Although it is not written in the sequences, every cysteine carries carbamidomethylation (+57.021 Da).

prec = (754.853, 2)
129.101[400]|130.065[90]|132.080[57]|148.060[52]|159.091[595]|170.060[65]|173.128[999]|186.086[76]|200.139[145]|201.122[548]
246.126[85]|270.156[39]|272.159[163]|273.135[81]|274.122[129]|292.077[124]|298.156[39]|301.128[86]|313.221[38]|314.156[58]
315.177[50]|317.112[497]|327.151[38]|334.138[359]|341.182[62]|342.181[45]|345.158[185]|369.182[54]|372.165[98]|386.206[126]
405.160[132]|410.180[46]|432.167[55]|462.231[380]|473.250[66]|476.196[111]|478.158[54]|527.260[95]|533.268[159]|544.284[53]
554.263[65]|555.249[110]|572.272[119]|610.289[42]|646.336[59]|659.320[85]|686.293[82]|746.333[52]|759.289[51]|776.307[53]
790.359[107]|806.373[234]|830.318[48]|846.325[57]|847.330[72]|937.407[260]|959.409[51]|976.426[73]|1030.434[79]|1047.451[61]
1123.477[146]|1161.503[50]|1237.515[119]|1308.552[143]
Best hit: SLANWMCLAKWE
Certainty: firm
Modifications: only the fixed ones
Monoisotopic mass: 1507.6952 Da
Intensity explained: 71%
Bonds covered: 9 of 11
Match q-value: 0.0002
Protein match: Lysozyme C (LYZ, P61626)
Residues: 42-53
Protein's organism: Homo sapiens
Measured neutral mass: 1507.691 Da
Fragment annotation: y1 (148.060), W immonium (159.091), a2 (173.128), internal-AN (186.086), internal-AK (200.139), b2 (201.122), internal-CL-CO (246.126), b3 (272.159), internal-NW-CO (273.135), internal-CL (274.122), internal-MC (292.077), internal-NW (301.128), internal-LAK (313.221), internal-KW (315.177), y2 (334.138), internal-CLA (345.158), b4-NH3 (369.182), internal-ANW (372.165), b4 (386.206), internal-MCL (405.160), internal-NWM (432.167), y3 (462.231), internal-CLAK (473.250), internal-MCLA (476.196), internal-WMC (478.158), y4 (533.268), a5 (544.284), b5-H2O (554.263), b5-NH3 (555.249), b5 (572.272), b6-NH3 (686.293), parent-NH3^2 (746.333), y6 (806.373), b7-NH3 (846.325), y7 (937.407), b8-NH3 (959.409), b8 (976.426), b9-NH3 (1030.434), b9 (1047.451)

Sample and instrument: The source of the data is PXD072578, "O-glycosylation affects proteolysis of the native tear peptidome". Taxonomy: Homo sapiens. The workflow contained no protease digestion step. Spectra were acquired by HCD fragmentation; the instrument was Orbitrap Eclipse.